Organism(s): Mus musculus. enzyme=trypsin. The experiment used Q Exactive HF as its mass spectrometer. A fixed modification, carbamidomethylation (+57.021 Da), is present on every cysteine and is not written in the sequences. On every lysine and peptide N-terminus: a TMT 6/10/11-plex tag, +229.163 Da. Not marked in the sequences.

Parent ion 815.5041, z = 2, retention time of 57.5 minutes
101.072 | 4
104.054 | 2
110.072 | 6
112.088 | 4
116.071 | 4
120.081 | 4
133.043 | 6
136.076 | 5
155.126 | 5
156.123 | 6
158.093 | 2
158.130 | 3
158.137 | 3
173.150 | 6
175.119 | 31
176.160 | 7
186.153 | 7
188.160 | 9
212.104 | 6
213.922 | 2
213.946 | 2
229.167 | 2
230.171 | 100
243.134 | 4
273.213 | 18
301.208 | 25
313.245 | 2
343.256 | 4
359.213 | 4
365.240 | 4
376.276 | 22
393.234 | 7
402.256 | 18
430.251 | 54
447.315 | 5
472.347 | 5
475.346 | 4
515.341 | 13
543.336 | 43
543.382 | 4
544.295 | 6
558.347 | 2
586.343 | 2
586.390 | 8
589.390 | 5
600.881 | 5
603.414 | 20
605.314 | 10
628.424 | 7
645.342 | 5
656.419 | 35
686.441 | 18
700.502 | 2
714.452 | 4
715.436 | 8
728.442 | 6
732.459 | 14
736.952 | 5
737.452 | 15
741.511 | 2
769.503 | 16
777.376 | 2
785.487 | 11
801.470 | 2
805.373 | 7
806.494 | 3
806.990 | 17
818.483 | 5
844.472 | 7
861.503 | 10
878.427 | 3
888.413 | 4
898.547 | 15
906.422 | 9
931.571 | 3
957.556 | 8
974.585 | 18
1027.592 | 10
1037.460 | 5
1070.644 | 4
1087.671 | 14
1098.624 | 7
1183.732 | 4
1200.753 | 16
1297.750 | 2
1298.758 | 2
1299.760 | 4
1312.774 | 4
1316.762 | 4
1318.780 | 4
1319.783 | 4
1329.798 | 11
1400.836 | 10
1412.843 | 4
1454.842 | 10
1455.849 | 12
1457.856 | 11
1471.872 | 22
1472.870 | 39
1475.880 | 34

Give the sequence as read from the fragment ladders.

For the precursor at m/z 815.5041 in charge state 2+, the neutral mass is 1628.994 Da.

Take water plus a proton (19.018) as the start and read the y series from the C-terminus:
y1 175.119: +156.101 = R
y3 603.414: +428.295 = possibly A + K(+229.16) (order not shown)
y4 732.459: +129.045 = E
y5 861.503: +129.044 = E
y6 974.585: +113.082 = L/I
y7 1087.671: +113.086 = L/I
y8 1200.753: +113.082 = L/I
y9 1329.798: +129.045 = E
The last y ion falls 300.20 short of MH+, which corresponds to A with the terminal +229.16

Stepping through the b ions from the N-terminus, beginning from a proton (1.007):
b1 301.208: +300.201 = A with the terminal +229.16
b2 430.251: +129.043 = E
b3 543.336: +113.085 = L/I
b4 656.419: +113.083 = L/I
b5 769.503: +113.084 = L/I
b6 898.547: +129.044 = E
b7 1027.592: +129.045 = E
b8 1098.624: +71.032 = A
MH+ - H2O - last b ion: 513.37 = possibly K(+229.16) + R (order not shown)

The complement of y 175.119 lies 357.27 from b 1098.624: K(+229.16)

Peptide: AELLLEEAKR | calculated mass: 1628.987 Da. Note that the steps do not separate L from I.

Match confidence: 0.99
Fragment matches: [(112.088, "immonium R-NH3"), (158.093, "y1-NH3"), (175.119, "y1"), (230.171, "tag ion"), (243.134, "int(EL)"), (273.213, "a1"), (301.208, "b1"), (402.256, "a2"), (430.251, "b2"), (515.341, "a3"), (543.336, "b3"), (558.347, "int(EAK)"), (586.390, "y3-NH3"), (600.881, "y8²⁺"), (603.414, "y3"), (628.424, "a4"), (656.419, "b4"), (714.452, "y4-H2O"), (715.436, "y4-NH3"), (728.442, "b9²⁺"), (732.459, "y4"), (741.511, "a5"), (769.503, "b5"), (806.494, "p-H2O²⁺"), (806.990, "p-NH3²⁺"), (844.472, "y5-NH3"), (861.503, "y5"), (898.547, "b6"), (957.556, "y6-NH3"), (974.585, "y6"), (1027.592, "b7"), (1070.644, "y7-NH3"), (1087.671, "y7"), (1098.624, "b8"), (1183.732, "y8-NH3"), (1200.753, "y8"), (1312.774, "y9-NH3"), (1329.798, "y9")]